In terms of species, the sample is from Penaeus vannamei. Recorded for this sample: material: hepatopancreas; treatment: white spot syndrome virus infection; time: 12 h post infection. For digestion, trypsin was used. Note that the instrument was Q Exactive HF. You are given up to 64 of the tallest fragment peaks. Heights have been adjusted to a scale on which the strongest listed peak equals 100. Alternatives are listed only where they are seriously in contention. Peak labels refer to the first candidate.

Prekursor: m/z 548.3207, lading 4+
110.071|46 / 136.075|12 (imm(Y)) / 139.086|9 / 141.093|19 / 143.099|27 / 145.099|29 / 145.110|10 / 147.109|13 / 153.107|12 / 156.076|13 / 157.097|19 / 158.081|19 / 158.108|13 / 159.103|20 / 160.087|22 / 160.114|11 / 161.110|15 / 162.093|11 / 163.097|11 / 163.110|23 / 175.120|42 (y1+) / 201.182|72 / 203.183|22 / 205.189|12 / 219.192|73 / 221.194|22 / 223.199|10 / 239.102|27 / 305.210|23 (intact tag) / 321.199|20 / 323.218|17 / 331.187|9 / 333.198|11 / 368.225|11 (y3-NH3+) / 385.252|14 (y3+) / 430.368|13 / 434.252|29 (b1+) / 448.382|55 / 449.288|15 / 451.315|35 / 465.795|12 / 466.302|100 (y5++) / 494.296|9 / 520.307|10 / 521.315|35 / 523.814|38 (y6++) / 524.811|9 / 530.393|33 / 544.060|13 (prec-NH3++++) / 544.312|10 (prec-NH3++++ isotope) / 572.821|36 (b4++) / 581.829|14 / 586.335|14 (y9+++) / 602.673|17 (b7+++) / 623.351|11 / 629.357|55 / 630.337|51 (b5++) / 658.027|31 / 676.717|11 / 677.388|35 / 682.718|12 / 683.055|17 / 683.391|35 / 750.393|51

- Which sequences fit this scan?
  [iTRAQ8plex]-EYK[iTRAQ8plex]DN[Deamidated]NK[iTRAQ8plex]PLR (probable, 95%)

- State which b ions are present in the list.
  b1, b4, b5 and b7.

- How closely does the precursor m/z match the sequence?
  The mass error is -1.6 ppm, as the calculated m/z is 548.3216.

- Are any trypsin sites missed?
  Missed after K3; count 1.